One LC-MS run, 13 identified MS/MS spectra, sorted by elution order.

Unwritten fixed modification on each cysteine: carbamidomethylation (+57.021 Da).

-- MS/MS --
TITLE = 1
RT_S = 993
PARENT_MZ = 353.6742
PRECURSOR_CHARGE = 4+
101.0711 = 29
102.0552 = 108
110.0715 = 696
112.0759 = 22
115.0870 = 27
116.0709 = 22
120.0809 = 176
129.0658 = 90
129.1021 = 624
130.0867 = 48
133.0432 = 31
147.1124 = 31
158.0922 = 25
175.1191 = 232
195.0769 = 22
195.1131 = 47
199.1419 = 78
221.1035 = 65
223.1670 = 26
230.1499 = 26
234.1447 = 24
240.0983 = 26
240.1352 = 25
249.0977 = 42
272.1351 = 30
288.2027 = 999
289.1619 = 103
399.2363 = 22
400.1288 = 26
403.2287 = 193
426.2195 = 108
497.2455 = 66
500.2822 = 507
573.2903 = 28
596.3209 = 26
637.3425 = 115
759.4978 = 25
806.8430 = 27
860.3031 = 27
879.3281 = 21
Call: TKEQCQHPDLR (0.99)
Formula: C57H94N20O20S
Matched intensity: 61%
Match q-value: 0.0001
From protein: Coiled-coil domain-containing protein 25 (A0A3Q0KDR2)
Precursor neutral mass: 1410.668 Da
Ion assignments: 288.2027 y2, 110.0715 H immonium, 500.2822 y4, 175.1191 y1, 403.2287 y3, 637.3425 y5, 102.0552 E immonium, 133.0432 C(cam) immonium, 101.0711 Q immonium, 230.1499 b2, 158.0922 y1-17

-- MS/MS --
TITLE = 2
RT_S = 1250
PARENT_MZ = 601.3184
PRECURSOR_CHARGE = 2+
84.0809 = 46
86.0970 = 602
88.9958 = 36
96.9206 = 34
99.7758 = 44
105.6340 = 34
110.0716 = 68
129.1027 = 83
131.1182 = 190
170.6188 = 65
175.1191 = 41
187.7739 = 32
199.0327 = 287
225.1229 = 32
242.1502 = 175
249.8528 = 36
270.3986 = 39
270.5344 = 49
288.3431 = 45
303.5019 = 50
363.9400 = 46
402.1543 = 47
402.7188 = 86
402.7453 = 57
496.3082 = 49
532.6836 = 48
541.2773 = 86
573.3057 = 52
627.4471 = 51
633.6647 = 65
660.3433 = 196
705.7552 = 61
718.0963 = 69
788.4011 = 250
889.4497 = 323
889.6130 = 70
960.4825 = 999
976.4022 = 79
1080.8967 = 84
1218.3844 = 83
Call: IQATGASVQNGR (0.99)
Formula: C48H84N18O18
Matched intensity: 56%
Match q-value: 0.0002
From protein: PPM-type phosphatase domain-containing protein (A0A5K4F0L3)
Precursor neutral mass: 1200.622 Da
Ion assignments: 960.4825 y10, 86.0970 L/I immonium, 889.4497 y9, 788.4011 y8, 660.3433 y6, 242.1502 b2, 573.3057 y5, 175.1191 y1, 225.1229 b2-17

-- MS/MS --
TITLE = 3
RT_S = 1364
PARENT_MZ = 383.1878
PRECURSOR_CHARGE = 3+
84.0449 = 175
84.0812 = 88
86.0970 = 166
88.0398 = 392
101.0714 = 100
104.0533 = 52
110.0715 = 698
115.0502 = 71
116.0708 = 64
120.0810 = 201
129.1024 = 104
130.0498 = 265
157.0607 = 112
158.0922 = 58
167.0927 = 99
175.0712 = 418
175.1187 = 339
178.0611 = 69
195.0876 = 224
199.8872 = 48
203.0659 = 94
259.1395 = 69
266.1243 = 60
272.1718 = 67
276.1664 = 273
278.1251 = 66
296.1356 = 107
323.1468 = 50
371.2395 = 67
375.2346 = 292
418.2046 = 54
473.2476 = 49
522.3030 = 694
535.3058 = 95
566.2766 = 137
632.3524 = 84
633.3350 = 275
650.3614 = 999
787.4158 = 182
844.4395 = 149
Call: DSTGHQFVTR (0.99)
Formula: C48H74N16O17
Matched intensity: 81%
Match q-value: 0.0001
Precursor neutral mass: 1146.542 Da
Ion assignments: 650.3614 y5, 110.0715 H immonium, 522.3030 y4, 175.0712 a2, 88.0398 a1, 175.1187 y1, 375.2346 y3, 633.3350 y5-17, 276.1664 y2, 195.0876 int. GH, 120.0810 F immonium, 787.4158 y6, 84.0449 Q-17 immonium, 844.4395 y7, 296.1356 int. TGH, 101.0714 Q immonium, 167.0927 int. GH-28, 203.0659 b2, 632.3524 y5-18, 259.1395 y2-17, 278.1251 int. TGH-18, 266.1243 int. HQ, 158.0922 y1-17, 323.1468 int. GHQ, 473.2476 y8(2+)

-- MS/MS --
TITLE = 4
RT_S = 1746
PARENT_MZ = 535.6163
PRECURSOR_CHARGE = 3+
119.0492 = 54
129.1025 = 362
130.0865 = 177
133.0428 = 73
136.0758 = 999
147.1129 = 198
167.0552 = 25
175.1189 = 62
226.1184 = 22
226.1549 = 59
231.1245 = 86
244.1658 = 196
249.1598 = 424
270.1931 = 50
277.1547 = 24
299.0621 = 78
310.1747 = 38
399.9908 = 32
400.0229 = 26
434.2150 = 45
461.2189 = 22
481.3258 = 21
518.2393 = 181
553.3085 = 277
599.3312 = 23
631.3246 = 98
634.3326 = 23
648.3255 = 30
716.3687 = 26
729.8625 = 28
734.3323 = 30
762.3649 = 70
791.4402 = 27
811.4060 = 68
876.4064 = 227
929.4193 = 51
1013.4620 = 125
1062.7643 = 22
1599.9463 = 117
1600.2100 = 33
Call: RLPADTCDRPLYK (0.90)
Formula: C69H113N21O21S
Matched intensity: 53%
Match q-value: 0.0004
From protein: Putative gtp-binding protein rit (G4VFF2)
Precursor neutral mass: 1603.827 Da
Ion assignments: 136.0758 Y immonium, 129.1025 y1-18, 553.3085 b5, 147.1129 y1, 130.0865 y1-17, 133.0428 C(cam) immonium, 175.1189 b3-18(2+), 929.4193 b8, 270.1931 b2, 310.1747 y2, 648.3255 b11(2+), 729.8625 b12(2+), 791.4402 y6, 277.1547 b5(2+)
Likely co-fragmented peptide: YIADKHNMLGGCPK, 3+, precursor 535.26. Ions: 244.1658 y2, 461.2189 y4, 518.2393 y5, 631.3246 y6, 762.3649 y7, 876.4064 y8, 1013.4620 y9

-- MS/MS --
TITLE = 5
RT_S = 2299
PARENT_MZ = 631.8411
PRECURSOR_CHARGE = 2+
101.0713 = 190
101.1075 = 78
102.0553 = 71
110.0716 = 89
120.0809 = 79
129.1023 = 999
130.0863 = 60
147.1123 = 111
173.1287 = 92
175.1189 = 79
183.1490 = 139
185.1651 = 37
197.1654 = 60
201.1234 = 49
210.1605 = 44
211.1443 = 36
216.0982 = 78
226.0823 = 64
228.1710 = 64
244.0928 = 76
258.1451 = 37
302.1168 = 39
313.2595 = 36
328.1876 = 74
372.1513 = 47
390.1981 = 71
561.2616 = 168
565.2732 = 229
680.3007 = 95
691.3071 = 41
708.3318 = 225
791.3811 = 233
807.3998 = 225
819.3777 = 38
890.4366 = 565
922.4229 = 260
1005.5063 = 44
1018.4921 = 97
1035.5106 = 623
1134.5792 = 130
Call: KVLDVFGNNEK (0.99)
Formula: C56H91N15O18
Matched intensity: 65%
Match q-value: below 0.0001
Precursor neutral mass: 1261.668 Da
Ion assignments: 129.1023 y1-18, 1035.5106 y9, 922.4229 y8, 807.3998 y7, 708.3318 y6, 561.2616 y5, 1134.5792 y10, 147.1123 y1, 1018.4921 y9-17, 120.0809 F immonium, 101.1075 a1, 216.0982 int. NE-28, 244.0928 int. NE, 328.1876 int. VLD, 102.0553 E immonium, 390.1981 y3, 226.0823 int. NE-18, 228.1710 b2, 130.0863 y1-17, 210.1605 b2-18, 691.3071 y6-17, 258.1451 y2-18, 211.1443 b2-17, 313.2595 a3

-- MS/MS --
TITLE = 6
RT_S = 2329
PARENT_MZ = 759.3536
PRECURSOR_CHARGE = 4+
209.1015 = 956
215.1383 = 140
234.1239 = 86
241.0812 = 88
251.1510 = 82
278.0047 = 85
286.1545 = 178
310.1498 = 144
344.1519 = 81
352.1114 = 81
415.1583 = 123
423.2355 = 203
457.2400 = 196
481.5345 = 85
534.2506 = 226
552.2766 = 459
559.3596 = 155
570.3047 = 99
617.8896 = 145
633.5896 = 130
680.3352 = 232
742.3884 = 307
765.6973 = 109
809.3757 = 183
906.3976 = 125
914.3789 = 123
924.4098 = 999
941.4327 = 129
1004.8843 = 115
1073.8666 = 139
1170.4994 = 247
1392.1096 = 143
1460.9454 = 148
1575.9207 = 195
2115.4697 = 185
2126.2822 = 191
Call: HATLEQEDYTIDEAKLEENRDETER (0.90)
Formula: C125H196N36O52
Matched intensity: 56%
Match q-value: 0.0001
Precursor neutral mass: 3033.385 Da
Ion assignments: 924.4098 b8, 209.1015 b2, 552.2766 b5, 1170.4994 b10-18, 680.3352 b6, 534.2506 y4, 423.2355 b4, 809.3757 b7, 286.1545 y2-18, 310.1498 b3, 215.1383 int. TL, 906.3976 b8-18

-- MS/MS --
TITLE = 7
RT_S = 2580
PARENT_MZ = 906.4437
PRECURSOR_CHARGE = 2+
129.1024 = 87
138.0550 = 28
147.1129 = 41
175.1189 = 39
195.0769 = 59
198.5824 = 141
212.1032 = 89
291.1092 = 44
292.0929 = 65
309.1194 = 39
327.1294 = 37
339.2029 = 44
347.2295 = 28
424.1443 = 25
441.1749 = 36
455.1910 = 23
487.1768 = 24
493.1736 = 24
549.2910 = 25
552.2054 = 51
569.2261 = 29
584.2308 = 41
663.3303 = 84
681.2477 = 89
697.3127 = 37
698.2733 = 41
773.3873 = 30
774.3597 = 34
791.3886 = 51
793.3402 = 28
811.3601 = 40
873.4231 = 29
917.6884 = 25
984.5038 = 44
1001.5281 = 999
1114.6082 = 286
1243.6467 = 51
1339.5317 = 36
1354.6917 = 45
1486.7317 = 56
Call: NPNDQELPLQNSDSLK (0.99)
Formula: C75H122N22O30
Matched intensity: 86%
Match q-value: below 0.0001
From protein: Putative brefeldin A-inhibited guanine nucleotide-exchange protein (A0A3Q0KMF2)
Precursor neutral mass: 1810.873 Da
Ion assignments: 1001.5281 y9, 1114.6082 y10, 681.2477 b6-17, 212.1032 b2, 129.1024 y1-18, 663.3303 y6, 195.0769 b2-17, 1486.7317 y13, 1243.6467 y11, 791.3886 y7, 552.2054 b5-17, 1354.6917 y12-17, 984.5038 y9-17, 339.2029 int. PLQ, 698.2733 b6, 147.1129 y1, 584.2308 int. PNDQE, 811.3601 b7, 309.1194 b3-17, 697.3127 int. PNDQEL, 327.1294 int. PND, 441.1749 b4, 774.3597 y7-17, 773.3873 y7-18, 569.2261 b5, 347.2295 y3, 793.3402 b7-18, 549.2910 y5, 424.1443 b4-17, 487.1768 int. NDQE, 455.1910 int. PNDQ

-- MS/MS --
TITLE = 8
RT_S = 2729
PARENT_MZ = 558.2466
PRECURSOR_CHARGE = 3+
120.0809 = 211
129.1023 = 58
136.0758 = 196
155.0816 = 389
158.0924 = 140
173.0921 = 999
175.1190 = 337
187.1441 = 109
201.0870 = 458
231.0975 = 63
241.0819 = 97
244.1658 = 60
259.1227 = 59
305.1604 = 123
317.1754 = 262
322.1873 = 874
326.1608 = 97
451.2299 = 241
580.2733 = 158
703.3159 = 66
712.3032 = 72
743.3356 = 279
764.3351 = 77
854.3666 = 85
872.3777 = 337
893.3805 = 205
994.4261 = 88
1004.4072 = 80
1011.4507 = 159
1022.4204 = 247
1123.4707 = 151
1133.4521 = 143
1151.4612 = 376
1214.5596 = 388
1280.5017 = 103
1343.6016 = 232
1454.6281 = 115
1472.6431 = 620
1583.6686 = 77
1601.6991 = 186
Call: AEEEWREYEEFR (0.99)
Formula: C74H101N19O26
Matched intensity: 69%
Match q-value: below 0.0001
Precursor neutral mass: 1671.718 Da
Ion assignments: 173.0921 a2, 322.1873 y2, 1472.6431 y10, 201.0870 b2, 1214.5596 y8, 175.1190 y1, 872.3777 y6, 743.3356 y5, 451.2299 y3, 1343.6016 y9, 120.0809 F immonium, 136.0758 Y immonium, 1601.6991 y11, 1011.4507 y7-17, 580.2733 y4, 158.0924 y1-17, 305.1604 y2-17, 1454.6281 y10-18, 854.3666 y6-18, 1583.6686 y11-18

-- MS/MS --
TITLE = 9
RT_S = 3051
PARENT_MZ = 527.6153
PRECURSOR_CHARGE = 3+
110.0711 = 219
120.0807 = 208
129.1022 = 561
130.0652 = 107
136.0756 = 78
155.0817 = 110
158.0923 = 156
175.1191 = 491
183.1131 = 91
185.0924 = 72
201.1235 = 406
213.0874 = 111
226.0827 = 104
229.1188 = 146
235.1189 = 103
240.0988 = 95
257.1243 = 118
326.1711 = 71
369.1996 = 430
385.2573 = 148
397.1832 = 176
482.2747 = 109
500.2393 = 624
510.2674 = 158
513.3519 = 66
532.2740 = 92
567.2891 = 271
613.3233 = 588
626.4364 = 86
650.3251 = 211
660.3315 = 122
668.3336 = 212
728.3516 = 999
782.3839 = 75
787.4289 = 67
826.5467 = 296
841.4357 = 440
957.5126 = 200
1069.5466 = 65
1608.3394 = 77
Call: INPDLAPSLQEVER (0.90)
Formula: C68H113N19O24
Matched intensity: 12%
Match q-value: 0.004
Precursor neutral mass: 1579.824 Da
Ion assignments: 175.1191 y1, 957.5126 y8, 158.0923 y1-17, 660.3315 y5, 532.2740 y4

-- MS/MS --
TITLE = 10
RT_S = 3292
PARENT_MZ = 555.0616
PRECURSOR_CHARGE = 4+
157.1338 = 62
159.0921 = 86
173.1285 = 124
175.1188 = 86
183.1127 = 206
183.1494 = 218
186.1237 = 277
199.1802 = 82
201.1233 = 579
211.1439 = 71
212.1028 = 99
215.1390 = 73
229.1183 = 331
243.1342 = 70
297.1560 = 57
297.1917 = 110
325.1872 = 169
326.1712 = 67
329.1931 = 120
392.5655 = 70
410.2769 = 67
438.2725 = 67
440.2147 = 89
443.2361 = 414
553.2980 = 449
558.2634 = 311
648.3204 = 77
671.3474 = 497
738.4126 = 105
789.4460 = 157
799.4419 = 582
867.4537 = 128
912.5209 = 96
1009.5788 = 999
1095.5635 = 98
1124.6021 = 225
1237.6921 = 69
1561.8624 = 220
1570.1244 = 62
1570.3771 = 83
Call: LDIEGKPGGLLDPIKIDNPGR (0.99)
Formula: C98H165N27O31
Matched intensity: 81%
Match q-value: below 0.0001
From protein: Cytochrome c oxidase polypeptide VIIc (A0A3Q0KU78)
Precursor neutral mass: 2216.217 Da
Ion assignments: 1009.5788 y9, 799.4419 y7, 201.1233 a2, 671.3474 y6, 553.2980 int. PGGLLD, 443.2361 y4, 229.1183 b2, 558.2634 y5, 186.1237 int. GK, 1124.6021 y10, 1561.8624 y15, 183.1494 int. PI-28, 325.1872 int. PGGL, 867.4537 b9, 329.1931 y3, 212.1028 int. NP, 912.5209 y8, 440.2147 int. IDNP, 175.1188 y1, 215.1390 int. IE-28, 211.1439 int. PI, 243.1342 int. IE, 1237.6921 y11, 438.2725 int. PGGLL, 326.1712 int. LDP

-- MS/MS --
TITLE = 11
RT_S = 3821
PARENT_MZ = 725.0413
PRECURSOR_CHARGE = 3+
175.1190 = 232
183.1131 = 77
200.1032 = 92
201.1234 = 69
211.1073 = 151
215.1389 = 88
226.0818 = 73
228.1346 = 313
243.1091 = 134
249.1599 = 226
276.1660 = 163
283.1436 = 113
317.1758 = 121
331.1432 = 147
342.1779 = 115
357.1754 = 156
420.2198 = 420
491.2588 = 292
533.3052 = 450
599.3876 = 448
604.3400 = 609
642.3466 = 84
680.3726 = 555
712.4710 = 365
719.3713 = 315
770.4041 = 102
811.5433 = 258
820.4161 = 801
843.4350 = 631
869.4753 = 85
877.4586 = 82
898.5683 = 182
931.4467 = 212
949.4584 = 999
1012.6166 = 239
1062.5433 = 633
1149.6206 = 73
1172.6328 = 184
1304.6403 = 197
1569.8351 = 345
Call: VQELTAQVNQLETDLSQTR (0.99)
Formula: C90H153N27O35
Matched intensity: 60%
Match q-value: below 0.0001
From protein: Ribosome-binding protein 1 (Ribosome receptor protein) (MRRp), putative (A0A3Q0KSW7)
Precursor neutral mass: 2172.102 Da
Ion assignments: 949.4584 y8, 820.4161 y7, 1062.5433 y9, 843.4350 y15-18(2+), 604.3400 y5, 719.3713 y6, 228.1346 b2, 491.2588 y4, 175.1190 y1, 931.4467 y8-18, 1304.6403 y11, 276.1660 y2, 357.1754 b3, 211.1073 b2-17, 243.1091 int. NQ, 342.1779 int. QVN, 770.4041 b7, 200.1032 int. AQ, 215.1389 int. LT, 869.4753 b8, 642.3466 b6, 183.1131 int. LS-18, 201.1234 int. LS

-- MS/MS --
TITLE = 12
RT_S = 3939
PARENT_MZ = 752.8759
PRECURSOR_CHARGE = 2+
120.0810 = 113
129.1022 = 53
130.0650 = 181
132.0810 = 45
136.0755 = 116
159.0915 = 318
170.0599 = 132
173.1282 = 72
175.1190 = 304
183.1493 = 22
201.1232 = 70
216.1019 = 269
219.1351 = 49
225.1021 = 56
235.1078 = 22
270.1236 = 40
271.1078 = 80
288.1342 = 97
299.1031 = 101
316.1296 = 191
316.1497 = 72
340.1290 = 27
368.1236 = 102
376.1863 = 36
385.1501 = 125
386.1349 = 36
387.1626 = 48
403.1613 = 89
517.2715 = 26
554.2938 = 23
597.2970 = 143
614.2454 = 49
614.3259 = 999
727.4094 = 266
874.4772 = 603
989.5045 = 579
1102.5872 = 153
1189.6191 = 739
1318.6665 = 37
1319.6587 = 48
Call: WESIDFIPINDR (0.99)
Formula: C69H101N17O21
Matched intensity: 79%
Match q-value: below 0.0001
From protein: Titin (A0A5K4F423)
Precursor neutral mass: 1503.737 Da
Ion assignments: 614.3259 y5, 1189.6191 y10, 874.4772 y7, 989.5045 y8, 159.0915 W immonium, 175.1190 y1, 727.4094 y6, 316.1296 b2, 1102.5872 y9, 597.2970 y5-17, 385.1501 b3-18, 120.0810 F immonium, 288.1342 a2, 403.1613 b3, 173.1282 int. SI-28, 316.1497 int. SID, 201.1232 int. SI, 387.1626 y3-17, 1319.6587 y11 iso1, 1318.6665 y11, 376.1863 int. IDF, 517.2715 y4

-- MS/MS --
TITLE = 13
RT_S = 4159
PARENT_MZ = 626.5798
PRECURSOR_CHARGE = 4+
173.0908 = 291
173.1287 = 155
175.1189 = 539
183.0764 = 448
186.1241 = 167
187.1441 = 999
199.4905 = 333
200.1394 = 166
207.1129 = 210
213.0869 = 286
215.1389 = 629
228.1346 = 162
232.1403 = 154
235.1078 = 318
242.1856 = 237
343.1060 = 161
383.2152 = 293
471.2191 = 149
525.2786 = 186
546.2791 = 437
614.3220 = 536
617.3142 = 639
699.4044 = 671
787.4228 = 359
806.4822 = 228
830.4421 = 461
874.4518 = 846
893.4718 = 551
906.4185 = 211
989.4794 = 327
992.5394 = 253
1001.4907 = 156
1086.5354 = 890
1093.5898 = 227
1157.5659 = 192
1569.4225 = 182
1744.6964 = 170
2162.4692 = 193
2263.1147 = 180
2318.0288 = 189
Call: ESDKIFADLITLAPDSGLAYAHR (0.90)
Formula: C112H175N29O36
Matched intensity: 35%
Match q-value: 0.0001
From protein: Putative heat shock protein 70 (Hsp70)-interacting protein (G4VMR7)
Precursor neutral mass: 2502.290 Da
Ion assignments: 1086.5354 y10, 874.4518 y8, 617.3142 y5, 175.1189 y1, 546.2791 y4, 787.4228 y7, 989.4794 y9, 383.2152 y3, 906.4185 b8, 1157.5659 y11, 1001.4907 b9-18

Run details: In terms of species, the sample is from Schistosoma mansoni. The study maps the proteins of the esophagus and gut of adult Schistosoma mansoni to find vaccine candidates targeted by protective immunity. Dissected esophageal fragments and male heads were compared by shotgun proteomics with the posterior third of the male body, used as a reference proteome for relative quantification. Experimental condition: material: esophageal fragment; time: adult, 45 days after mouse infection. Cleavage enzyme: trypsin.